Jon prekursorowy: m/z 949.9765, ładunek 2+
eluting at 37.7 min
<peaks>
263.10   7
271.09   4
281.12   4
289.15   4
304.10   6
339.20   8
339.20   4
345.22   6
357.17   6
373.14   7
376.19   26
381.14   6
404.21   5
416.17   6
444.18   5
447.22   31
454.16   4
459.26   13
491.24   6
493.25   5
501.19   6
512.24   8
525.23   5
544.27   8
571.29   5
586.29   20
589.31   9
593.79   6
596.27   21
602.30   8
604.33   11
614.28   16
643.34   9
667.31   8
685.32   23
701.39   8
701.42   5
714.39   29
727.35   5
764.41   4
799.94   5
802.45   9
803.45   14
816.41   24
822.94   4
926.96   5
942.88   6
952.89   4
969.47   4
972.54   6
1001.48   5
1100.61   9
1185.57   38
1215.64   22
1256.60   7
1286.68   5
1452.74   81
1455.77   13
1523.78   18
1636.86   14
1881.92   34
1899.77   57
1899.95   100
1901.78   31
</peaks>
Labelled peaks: y4 at 404.21 | y5 at 491.24 | y6 at 604.33 | y8 at 816.41 | y10 at 1001.48 | y12 at 1185.57 | y13 at 1256.60 | y15 at 1452.74 | y16 at 1523.78 | y17 at 1636.86 | b2 at 263.10 | b3 at 376.19 | b4 at 447.22 | b5 at 544.27 | b6 at 643.34 | b7 at 714.39 | int APVA at 339.20
Sequence: DFIAPVAPSNAPDLSEGAK (confident)
Molecular formula: C84H131N21O29
Calculated mass: 1897.9422 Da
Matched intensity: 36%
Backbone bonds with an ion: 11 of 18
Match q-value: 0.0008
Protein: FlaG superfamily protein (CCNA_01529, A0A0H3C860)
Probable co-eluting peptide: GEDAAGLADQGLTLENVAR, 2+, precursor 950.48. Ions: y3 at 345.22 | b4 at 373.14 | b6 at 501.19 | b7 at 614.28 | b8 at 685.32 | y6 at 701.39 | y9 at 972.54 | y11 at 1215.64 | y12 at 1286.68

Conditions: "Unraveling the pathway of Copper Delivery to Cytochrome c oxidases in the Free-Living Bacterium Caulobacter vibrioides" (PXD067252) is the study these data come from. The sample is from Caulobacter vibrioides NA1000. Sample conditions: strain: NA1000; material: whole cells. Proteolytic enzyme: trypsin. Recorded on timsTOF Pro.